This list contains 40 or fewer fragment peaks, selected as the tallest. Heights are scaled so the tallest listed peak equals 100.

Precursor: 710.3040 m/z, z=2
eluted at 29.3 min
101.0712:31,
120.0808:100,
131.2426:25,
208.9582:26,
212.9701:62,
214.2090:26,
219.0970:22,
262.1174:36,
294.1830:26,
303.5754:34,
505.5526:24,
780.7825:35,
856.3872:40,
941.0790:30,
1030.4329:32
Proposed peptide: FNQC[Propionamide]GTC[Propionamide]TEFK
P(correct): 0.90
Molecular formula: C60H90N16O20S2; Calculated mass: 1418.5959 Da; Mass error: -1.7 ppm; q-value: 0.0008; Neutral mass: 1418.593 Da; Order taken from the database: F1-N2, G5-E9, F10-K11
Labelled peaks:
- imm F, 120.0808
- y7, 856.3872
- b2, 262.1174
- y8, 1030.4329
- imm Q, 101.0712
- y2, 294.1830

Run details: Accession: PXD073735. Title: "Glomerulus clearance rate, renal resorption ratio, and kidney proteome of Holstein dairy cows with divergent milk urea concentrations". Taxonomy: Bos taurus. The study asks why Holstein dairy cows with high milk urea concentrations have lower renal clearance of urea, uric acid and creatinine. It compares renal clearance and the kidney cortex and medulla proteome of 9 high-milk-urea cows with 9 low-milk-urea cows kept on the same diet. Protease for the digest: trypsin. Instrument for these spectra: Q Exactive HF.